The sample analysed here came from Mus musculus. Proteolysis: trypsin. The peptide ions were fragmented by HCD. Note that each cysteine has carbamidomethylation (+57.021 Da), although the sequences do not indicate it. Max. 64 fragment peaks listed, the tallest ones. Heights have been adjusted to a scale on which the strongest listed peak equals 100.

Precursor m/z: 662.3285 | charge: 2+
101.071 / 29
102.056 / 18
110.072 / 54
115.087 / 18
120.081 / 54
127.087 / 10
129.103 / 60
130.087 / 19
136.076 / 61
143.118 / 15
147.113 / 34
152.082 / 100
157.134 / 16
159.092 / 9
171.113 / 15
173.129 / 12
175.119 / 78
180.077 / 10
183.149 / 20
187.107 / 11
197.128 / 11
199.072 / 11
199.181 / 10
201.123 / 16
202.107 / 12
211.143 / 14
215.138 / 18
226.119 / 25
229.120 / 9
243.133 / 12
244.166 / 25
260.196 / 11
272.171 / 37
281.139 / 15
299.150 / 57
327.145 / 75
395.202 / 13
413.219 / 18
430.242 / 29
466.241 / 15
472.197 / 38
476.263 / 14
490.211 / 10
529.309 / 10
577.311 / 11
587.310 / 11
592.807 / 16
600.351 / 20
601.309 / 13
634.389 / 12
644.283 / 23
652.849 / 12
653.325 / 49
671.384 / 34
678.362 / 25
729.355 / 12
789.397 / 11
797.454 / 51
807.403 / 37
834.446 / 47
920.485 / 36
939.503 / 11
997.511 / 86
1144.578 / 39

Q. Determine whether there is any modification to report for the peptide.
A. Yes. Modification entry: acetylation on the N-terminus.

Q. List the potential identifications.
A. [+42.0106]-HFYYAAVPSAR
Probability: 85%

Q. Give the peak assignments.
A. 110.07 -> imm(H), 120.08 -> imm(F), 136.08 -> imm(Y), 143.12 -> int AV-CO, 152.08 -> a1, 171.11 -> int AV, 175.12 -> y1, 180.08 -> b1, 197.13 -> int VP, 299.15 -> a2, 327.15 -> b2, 413.22 -> y4-NH3, 430.24 -> y4, 472.20 -> b3-H2O, 490.21 -> b3, 529.31 -> y5, 600.35 -> y6, 653.33 -> p-H2O^2+, 671.38 -> y7, 834.45 -> y8, 997.51 -> y9, 1144.58 -> y10

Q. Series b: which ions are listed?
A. b1, b2 and b3.

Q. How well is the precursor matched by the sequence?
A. theoretical_mz=662.3277; error=+1.3 ppm.